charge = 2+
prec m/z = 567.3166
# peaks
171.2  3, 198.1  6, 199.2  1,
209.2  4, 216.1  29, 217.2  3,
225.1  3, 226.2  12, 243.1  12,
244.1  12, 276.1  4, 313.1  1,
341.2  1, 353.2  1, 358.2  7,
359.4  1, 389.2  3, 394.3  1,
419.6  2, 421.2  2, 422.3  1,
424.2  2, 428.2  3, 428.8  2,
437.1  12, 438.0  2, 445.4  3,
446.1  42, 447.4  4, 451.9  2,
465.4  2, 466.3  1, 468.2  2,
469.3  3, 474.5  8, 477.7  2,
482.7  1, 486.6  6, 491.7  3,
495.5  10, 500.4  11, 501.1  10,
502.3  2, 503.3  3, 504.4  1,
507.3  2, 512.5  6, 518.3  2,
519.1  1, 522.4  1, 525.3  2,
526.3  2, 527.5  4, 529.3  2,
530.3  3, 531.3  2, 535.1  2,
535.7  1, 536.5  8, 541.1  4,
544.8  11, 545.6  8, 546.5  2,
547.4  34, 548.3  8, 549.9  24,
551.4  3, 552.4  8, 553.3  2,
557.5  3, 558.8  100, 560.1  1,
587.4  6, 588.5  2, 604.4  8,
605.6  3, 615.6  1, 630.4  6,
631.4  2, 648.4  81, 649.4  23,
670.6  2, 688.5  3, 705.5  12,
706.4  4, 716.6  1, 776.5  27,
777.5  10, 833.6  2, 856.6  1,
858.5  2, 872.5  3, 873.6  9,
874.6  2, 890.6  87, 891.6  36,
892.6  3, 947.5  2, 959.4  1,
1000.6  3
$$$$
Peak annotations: a2 (216.1), b2-H2O (226.2), y2 (276.1), b3 (358.2), b3 M+1 (359.4), y8^2 (446.1), b4-NH3 (469.3), y9^2 (495.5), y5-NH3 (530.3), y5 (547.4), y5 M+1 (548.3), p-H2O^2 (558.8), b5 (587.4), b5 M+1 (588.5), y6-H2O (630.4), y6 (648.4), y6 M+1 (649.4), b6 (688.5), y7 (776.5), y7 M+1 (777.5), y8-H2O (872.5), y8-NH3 (873.6), y8-NH3 M+1 (874.6), y8 (890.6), y8 M+1 (891.6)
Suggested sequence: (+57.02)-SVNKTTGLTR
Probability: 0.85
Close rivals: anything else 0.15
PTMs: carbamidomethylation on the N-terminus
Molecular formula: C46H84N16O17
Theoretical neutral mass: 1132.6200 Da
Error: -1.2 ppm
Bond coverage: 7 of 9
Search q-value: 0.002
Source protein: PDZ domain-containing protein 8 (Pdzd8, B9EJ80)
Organism: Mus musculus
Neutral mass: 1132.619 Da
Order not fixed by the main ion series: G7-L8, T9-R10

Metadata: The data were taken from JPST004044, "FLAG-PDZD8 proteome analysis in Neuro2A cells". Species: Mus musculus. The study identifies proteins that associate with PDZD8 in mouse neuroblastoma Neuro2A cells. FLAG-PDZD8 complexes were immunopurified from cells stably expressing FLAG-PDZD8 or a control vector, and peptides found in the control were subtracted to define PDZD8 interactors. Sample details: strain: Neuro2A; material: cells; extract: FLAG immunoprecipitate. The digesting enzyme was trypsin. The mass spectrometer used for acquisition was LTQ Orbitrap. The fragment scans are low resolution (about ±0.5 m/z).